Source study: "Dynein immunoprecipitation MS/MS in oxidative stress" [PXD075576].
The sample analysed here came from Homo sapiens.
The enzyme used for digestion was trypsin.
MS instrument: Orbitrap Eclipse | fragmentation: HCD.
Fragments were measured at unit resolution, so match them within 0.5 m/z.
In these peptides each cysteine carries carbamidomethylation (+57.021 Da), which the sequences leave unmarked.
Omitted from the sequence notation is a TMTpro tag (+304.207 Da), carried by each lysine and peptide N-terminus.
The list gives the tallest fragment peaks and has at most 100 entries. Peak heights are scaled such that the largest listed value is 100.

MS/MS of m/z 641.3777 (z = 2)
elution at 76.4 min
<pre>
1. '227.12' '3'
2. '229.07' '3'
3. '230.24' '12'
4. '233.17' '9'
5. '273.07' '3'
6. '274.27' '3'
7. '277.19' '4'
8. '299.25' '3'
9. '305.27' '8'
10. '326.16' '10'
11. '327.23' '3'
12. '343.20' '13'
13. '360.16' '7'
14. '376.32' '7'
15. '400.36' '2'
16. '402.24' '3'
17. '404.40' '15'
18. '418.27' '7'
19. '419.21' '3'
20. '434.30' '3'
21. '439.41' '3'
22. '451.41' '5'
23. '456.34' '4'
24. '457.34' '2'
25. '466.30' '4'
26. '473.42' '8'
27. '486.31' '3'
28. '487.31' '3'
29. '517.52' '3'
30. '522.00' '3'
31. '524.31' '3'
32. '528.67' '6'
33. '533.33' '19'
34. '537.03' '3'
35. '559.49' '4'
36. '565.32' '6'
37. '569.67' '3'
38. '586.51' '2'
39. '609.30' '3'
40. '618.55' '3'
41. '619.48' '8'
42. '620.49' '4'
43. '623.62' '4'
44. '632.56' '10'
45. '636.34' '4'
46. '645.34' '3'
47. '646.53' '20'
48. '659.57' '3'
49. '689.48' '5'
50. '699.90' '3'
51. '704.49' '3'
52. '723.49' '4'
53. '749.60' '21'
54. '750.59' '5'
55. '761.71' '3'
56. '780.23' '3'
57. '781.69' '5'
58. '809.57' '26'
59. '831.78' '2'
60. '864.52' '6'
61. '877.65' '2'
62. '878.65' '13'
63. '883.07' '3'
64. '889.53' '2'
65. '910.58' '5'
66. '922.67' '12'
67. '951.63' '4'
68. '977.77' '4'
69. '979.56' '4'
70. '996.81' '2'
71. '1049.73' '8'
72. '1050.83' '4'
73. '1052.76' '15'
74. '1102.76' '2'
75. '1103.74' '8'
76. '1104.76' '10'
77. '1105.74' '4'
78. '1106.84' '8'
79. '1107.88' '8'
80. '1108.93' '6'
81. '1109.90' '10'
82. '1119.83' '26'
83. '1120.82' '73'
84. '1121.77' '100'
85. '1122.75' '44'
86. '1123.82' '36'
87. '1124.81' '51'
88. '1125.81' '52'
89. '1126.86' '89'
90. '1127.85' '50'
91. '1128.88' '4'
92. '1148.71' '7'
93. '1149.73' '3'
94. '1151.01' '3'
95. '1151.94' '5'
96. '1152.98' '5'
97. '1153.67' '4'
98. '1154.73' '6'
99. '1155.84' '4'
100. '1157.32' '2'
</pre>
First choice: VELYLGQR
Posterior probability: 90%
Next best: none in contention
Precursor error: -0.4 ppm | Bond coverage: 6 of 7 | Taxon: Homo sapiens | Precursor neutral mass: 1280.741 Da | Order taken from the database: G6-Q7
Assignments: 343.20 is y3-NH3, 376.32 is a1, 404.40 is b1, 456.34 is y4-NH3, 473.42 is y4, 533.33 is b2, 618.55 is a3, 632.56 is precursor-H2O++, 646.53 is b3, 749.60 is y6, 750.59 is y6 iso1, 809.57 is b4, 878.65 is y7, 922.67 is b5, 1107.88 is b7, 1108.93 is b7 iso1